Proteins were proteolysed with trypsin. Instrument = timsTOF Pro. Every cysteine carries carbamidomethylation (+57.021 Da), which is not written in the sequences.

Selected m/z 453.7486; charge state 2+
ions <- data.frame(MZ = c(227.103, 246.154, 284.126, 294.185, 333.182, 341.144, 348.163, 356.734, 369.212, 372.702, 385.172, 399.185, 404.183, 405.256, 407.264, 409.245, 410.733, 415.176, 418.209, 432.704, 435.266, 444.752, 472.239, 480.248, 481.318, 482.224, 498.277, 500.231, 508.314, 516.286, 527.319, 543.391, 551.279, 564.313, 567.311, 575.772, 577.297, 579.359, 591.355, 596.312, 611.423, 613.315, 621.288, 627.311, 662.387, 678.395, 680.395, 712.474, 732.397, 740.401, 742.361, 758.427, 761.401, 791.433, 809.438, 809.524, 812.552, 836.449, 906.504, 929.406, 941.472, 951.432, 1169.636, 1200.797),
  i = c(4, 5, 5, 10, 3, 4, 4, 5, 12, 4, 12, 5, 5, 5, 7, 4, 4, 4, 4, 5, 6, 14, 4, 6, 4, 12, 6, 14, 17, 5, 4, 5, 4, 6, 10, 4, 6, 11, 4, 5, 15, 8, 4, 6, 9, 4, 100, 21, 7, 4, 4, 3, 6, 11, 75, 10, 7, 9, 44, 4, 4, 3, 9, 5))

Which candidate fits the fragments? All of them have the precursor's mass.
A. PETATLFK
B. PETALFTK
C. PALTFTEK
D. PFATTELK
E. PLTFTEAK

PETATLFK, choice A. The counts of b and y ions that match are 10 for A, 6 for B, 1 for C, 1 for D and 1 for E.

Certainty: 99%
Explained peaks:
227.10 b2
294.19 y2
399.19 b4
407.26 y3
444.75 parent-H2O^2
472.24 a5
482.22 b5-H2O
500.23 b5
508.31 y4
579.36 y5
613.32 b6
662.39 y6-H2O
680.40 y6
791.43 y7-H2O
809.44 y7